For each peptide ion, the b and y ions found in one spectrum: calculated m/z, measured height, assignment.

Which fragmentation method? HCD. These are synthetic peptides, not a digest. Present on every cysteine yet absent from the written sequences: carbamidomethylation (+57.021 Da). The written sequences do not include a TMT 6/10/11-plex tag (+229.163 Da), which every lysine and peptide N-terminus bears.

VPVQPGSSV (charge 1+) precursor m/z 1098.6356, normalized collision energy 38
205.1183	40	y2
292.1503	20	y3
329.2386	999	b1
349.1718	10	y4
426.2914	160	b2
446.2245	490	y5
525.3598	280	b3
574.2831	20	y6
653.4184	230	b4
770.4043	20	y8
807.4926	10	b6

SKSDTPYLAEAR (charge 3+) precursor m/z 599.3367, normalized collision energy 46
175.1190	719	y1
246.1561	769	y2
317.2022	80	b1
337.7337	20	b2^2
375.1987	40	y3
381.2497	30	b3^2
438.7632	999	b4^2
446.2358	110	y4
489.2870	400	b5^2
537.8134	90	b6^2
559.3198	190	y5
619.3451	300	b7^2
675.8871	50	b8^2
711.4056	20	b9^2
722.3832	180	y6
811.4455	10	b11^2
819.4359	250	y7
920.4836	230	y8
977.5668	30	b5
1035.5105	30	y9
1122.5426	40	y10
1237.6829	20	b7

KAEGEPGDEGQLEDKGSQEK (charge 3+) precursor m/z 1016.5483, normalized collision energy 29
376.2757	220	y1
487.2896	100	b5^2
505.3183	100	y2
567.8478	999	y6^2
587.4281	180	b1
621.8401	130	b8^2
625.3613	160	y7^2
633.3769	50	y3
658.4652	50	b2
689.8826	40	y8^2
720.4089	50	y4
777.4304	170	y5
778.9015	90	b11^2
787.5078	160	b3
838.9646	210	y11^2
844.5293	60	b4
903.4859	500	y12^2
957.4783	80	b14^2
973.5718	500	b5
1038.0365	490	y15^2
1131.0685	100	y17^2
1134.6884	130	y6
1136.1072	80	b15^2
1195.5898	60	y18^2
1231.1084	120	y19^2
1242.6731	480	b8
1249.7152	70	y7
1272.1632	70	b18^2
1336.6846	110	b19^2
1371.7156	120	b9
1798.9224	80	b13
1913.9492	230	b14

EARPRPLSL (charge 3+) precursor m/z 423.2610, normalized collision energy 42
132.1019	638	y1
219.1339	389	y2
293.6791	999	b3^2
332.2180	250	y3
341.7159	166	y6^2
342.2055	83	b4^2
359.2128	971	b1
419.7665	28	y7^2
420.2561	83	b5^2
429.2708	166	y4
430.2499	333	b2
455.2851	222	y8^2
468.7825	83	b6^2
525.3245	55	b7^2
586.3510	28	b3
682.4246	278	y6

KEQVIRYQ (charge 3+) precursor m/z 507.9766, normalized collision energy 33
147.0764	455	y1
294.2177	382	b1^2
310.1397	411	y2
358.7390	793	b2^2
422.7683	646	b3^2
466.2408	73	y3
472.3025	999	b4^2
528.8445	749	b5^2
579.3250	235	y4
606.8951	132	b6^2
678.3933	220	y5
688.4268	73	b7^2
806.4519	294	y6
935.4945	176	y7

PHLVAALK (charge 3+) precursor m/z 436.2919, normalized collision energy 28
232.6446	270	b2^2
245.1835	40	y2^2
280.7021	20	y3^2
289.1866	999	b3^2
338.7208	569	b4^2
374.2394	709	b5^2
376.2757	579	y1
409.7579	240	b6^2
464.2819	739	b2
466.3000	20	b7^2
489.3598	460	y2
560.3969	460	y3
577.3660	310	b3
631.4340	699	y4
676.4344	70	b4
730.5024	120	y5
747.4715	40	b5
818.5086	40	b6

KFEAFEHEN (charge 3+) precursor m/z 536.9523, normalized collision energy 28
133.0608	40	y1
262.1034	70	y2
294.2177	30	b1^2
399.1623	60	y3
432.2732	40	b3^2
467.7917	50	b4^2
541.3259	140	b5^2
605.8472	999	b6^2
674.3767	380	b7^2
738.8980	40	b8^2
1210.6873	30	b6

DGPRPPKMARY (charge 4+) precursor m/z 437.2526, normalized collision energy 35
182.0812	70	y1
328.1899	370	b4^2
332.1950	10	y6^3
338.1823	20	y2
345.1971	829	b1
364.5460	70	y7^3
376.7163	10	b5^2
402.2186	420	b2
402.9168	110	b7^3
446.5970	90	b8^3
448.9306	30	y9^3
449.2625	50	y5^2
467.9377	999	y10^3
470.2760	150	b9^3
497.7889	350	y6^2
540.2599	50	y4
546.3153	689	y7^2

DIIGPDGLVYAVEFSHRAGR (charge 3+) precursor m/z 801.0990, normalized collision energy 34
175.1190	170	y1
232.1404	70	y2
298.6724	70	y5^2
303.1775	140	y3
342.1884	50	y6^2
345.1971	609	b1
415.7226	270	y7^2
458.2812	450	b2
459.2786	80	y4
480.2439	70	y8^2
529.7781	50	y9^2
565.2967	60	y10^2
571.3653	480	b3
596.3375	30	y5
628.3867	270	b4
646.8284	150	y11^2
683.3696	50	y6
696.3625	90	y12^2
752.9046	30	y13^2
781.4153	999	y14^2
830.4380	140	y7
838.9288	30	y15^2
840.4664	260	b6
887.4552	150	y16^2
897.4879	539	b7
915.9659	470	y17^2
959.4806	90	y8
972.5079	270	y18^2
1010.5720	390	b8
1029.0499	290	y19^2
1050.0598	40	b17^2
1058.5490	50	y9
1085.5784	50	b18^2
1109.6404	210	b9
1114.0891	100	b19^2
1129.5861	70	y10
1272.7037	40	b10
1292.6494	50	y11

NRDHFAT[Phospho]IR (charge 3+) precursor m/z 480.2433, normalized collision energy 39
175.1190	789	y1
250.6608	120	b2^2
288.2030	380	y2
308.1742	999	b3^2
344.2131	60	b1
376.7037	240	b4^2
450.2379	270	b5^2
485.7564	240	b6^2
500.3142	40	b2
615.3412	60	b3
752.4001	20	b4

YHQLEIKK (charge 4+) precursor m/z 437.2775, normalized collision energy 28
265.6499	779	b2^2
329.6791	509	b3^2
367.2704	140	y2^2
376.2757	250	y1
386.2212	30	b4^2
423.8125	230	y3^2
450.7425	30	b5^2
451.9588	60	y7^3
488.3338	549	y4^2
530.2924	450	b2
544.8758	999	y5^2
608.9051	559	y6^2
733.5336	20	y2